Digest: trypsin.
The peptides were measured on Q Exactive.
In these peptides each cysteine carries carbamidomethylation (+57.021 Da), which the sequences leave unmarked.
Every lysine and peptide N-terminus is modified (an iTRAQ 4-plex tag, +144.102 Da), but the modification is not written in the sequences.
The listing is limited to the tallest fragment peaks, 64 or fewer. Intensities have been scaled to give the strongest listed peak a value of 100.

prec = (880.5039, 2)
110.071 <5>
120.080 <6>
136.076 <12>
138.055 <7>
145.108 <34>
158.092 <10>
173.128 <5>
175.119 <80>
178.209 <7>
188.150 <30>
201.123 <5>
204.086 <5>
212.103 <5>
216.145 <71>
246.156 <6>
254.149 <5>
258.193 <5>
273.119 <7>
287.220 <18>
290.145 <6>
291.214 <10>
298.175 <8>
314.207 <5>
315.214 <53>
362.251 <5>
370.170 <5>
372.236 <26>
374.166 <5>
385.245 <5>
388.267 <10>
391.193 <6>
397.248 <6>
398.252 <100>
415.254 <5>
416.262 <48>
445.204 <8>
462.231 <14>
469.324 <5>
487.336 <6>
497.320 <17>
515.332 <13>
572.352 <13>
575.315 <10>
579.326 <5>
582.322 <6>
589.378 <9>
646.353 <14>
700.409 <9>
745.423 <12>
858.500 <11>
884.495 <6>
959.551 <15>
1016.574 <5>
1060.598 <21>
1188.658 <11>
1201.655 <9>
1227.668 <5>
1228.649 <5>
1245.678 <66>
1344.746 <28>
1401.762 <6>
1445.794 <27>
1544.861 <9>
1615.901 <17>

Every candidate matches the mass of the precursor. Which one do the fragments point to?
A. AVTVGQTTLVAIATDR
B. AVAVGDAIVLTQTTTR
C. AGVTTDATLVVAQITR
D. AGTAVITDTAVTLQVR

Answer: A

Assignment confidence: secure
Identified fragments:
398.252: b3-H2O
175.119: y1
216.145: b1
1245.678: y12
315.214: b2
416.262: b3
145.108: tag ion
188.150: a1
1344.746: y13
1445.794: y14
1060.598: y10
287.220: a2
497.320: b4-H2O
959.551: y9
462.231: y4
646.353: y6
515.332: b4
572.352: b5
745.423: y7
1188.658: y11
858.500: y8
388.267: a3
158.092: y1-NH3
575.315: y5
700.409: b6
1544.861: y15
445.204: y4-NH3
273.119: y2-NH3
290.145: y2
391.193: y3
487.336: a4
884.495: b8-H2O
415.254: internal TTLV
173.128: internal VT-CO
314.207: internal TLV
374.166: y3-NH3
1228.649: y12-NH3
385.245: internal TLVA
1227.668: y12-H2O
201.123: internal VT